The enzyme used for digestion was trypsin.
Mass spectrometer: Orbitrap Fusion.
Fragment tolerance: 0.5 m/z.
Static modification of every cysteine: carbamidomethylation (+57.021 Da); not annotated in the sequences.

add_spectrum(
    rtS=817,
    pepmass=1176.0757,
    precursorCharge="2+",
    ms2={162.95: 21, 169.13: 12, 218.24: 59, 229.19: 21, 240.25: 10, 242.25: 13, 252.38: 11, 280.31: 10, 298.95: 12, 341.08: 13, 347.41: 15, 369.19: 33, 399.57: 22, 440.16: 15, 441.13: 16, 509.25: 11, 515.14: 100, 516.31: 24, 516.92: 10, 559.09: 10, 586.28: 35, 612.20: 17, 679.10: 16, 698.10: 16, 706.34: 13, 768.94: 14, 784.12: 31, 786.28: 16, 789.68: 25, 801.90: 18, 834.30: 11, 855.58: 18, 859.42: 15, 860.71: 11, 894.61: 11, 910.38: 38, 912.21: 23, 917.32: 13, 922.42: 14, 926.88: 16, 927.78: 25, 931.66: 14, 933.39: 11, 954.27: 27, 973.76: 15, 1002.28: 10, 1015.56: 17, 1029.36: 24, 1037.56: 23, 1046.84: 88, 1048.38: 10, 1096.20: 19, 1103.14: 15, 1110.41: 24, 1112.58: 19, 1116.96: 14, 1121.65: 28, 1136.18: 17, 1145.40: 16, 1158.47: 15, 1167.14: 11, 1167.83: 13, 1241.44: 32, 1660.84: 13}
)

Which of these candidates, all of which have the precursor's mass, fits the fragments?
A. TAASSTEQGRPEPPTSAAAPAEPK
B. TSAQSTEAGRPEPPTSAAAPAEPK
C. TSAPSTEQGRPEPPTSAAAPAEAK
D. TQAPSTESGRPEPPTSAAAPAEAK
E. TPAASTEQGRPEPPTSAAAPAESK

Choice C (TSAPSTEQGRPEPPTSAAAPAEAK). Per candidate, the matched b and y ions number 5 for A, 5 for B, 14 for C, 12 for D and 6 for E.

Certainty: 0.99
Peak annotations:
| m/z | ion |
|---|---|
| 218.24 | y(2) |
| 515.14 | y(5) |
| 516.31 | y(5) M+1 |
| 586.28 | y(6) |
| 768.94 | b(15)²⁺ |
| 784.12 | b(8)-H2O |
| 859.42 | b(9) |
| 1015.56 | b(10) |
| 1046.84 | y(21)²⁺ |
| 1103.14 | b(23)²⁺ |
| 1110.41 | y(12) |
| 1112.58 | b(11) |
| 1167.14 | prec-H2O²⁺ |
| 1167.83 | prec-NH3²⁺ |
| 1241.44 | b(12) |
| 1660.84 | y(17)-NH3 |